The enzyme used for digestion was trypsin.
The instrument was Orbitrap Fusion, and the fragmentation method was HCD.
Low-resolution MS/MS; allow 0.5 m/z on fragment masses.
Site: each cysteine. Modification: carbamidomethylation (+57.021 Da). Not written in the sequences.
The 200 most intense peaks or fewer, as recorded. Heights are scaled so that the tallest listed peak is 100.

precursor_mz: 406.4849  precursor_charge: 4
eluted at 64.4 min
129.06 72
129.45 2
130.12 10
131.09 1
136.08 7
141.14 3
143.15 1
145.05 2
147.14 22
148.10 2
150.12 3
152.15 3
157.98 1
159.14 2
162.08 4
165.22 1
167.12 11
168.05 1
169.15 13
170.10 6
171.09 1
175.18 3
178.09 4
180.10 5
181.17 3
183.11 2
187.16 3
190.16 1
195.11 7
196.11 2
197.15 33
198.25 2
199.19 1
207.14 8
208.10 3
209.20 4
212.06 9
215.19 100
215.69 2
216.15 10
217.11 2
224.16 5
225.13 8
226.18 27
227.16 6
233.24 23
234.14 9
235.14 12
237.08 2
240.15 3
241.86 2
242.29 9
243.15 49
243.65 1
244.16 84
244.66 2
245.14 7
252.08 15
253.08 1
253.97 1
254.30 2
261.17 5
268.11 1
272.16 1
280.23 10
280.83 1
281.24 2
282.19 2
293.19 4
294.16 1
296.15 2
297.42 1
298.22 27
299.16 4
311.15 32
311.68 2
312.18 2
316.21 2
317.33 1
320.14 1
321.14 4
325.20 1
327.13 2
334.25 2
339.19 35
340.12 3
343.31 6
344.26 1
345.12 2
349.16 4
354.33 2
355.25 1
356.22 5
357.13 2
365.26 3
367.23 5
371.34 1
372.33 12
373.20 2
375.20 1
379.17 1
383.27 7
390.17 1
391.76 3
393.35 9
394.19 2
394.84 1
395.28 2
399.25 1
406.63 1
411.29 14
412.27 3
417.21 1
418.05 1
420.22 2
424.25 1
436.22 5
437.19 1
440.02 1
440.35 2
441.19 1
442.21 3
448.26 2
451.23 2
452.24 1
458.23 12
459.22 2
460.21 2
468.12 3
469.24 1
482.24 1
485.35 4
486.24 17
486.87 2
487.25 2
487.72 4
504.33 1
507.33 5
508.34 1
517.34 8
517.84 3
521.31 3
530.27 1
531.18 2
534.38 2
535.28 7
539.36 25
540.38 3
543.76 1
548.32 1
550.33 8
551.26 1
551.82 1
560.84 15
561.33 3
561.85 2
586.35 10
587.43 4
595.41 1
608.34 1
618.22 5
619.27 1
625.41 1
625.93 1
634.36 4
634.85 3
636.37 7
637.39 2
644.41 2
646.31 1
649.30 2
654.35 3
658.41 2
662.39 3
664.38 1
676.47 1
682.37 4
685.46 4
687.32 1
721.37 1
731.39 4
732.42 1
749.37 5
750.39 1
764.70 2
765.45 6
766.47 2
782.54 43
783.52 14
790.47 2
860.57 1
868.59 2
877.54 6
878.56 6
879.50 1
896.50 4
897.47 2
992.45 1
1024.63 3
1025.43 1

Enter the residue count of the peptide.
15 amino acid residues.

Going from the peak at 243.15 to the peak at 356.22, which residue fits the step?
It works out to 113.07, which fits leucine or isoleucine (L/I) (residue mass 113.08).

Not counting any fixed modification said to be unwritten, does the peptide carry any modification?
No, nothing to report.

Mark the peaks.
147.14 -> y1; 244.16 -> y2; 372.33 -> y3; 586.35 -> y5; 685.46 -> y6; 782.54 -> y7; 391.76 -> y7++; 517.34 -> y10++; 634.36 -> y12++; 243.15 -> b2; 356.22 -> b3; 129.06 -> y1-H2O; 226.18 -> y2-H2O; 225.13 -> b2-H2O; 215.19 -> a2; 560.84 -> y11++ or b11-H2O++; 357.13 -> b3 13C; 373.20 -> y3 13C; 587.43 -> y5 13C; 783.52 -> y7 13C

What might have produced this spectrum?
1. IELFSGGHPVTLKPK	confident, 99%

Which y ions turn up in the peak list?
y1, y2, y3, y5, y6, y7, y10 and y12.

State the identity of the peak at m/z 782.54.
You are looking at y7 at m/z 782.54, which corresponds to the last 7 residues (PVTLKPK), charge 1+.

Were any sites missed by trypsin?
It has none.

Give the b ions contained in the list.
b2 and b3.